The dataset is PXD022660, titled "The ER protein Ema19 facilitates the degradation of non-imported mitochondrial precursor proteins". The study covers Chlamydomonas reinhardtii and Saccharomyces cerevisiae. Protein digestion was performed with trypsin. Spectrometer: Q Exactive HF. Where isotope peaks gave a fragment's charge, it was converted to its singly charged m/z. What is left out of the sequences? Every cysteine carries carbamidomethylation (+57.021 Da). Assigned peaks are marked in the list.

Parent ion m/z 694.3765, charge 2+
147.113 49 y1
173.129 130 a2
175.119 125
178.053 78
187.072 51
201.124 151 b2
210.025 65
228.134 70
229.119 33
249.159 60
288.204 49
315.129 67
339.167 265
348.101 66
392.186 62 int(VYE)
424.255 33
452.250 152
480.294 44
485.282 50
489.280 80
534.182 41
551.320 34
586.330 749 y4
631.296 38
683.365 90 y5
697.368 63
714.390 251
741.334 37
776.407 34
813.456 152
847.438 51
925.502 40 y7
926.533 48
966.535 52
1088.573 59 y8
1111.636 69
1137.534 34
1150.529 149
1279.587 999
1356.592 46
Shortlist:
  SIVYELPYYLK (fair)
Neutral mass: 1386.738 Da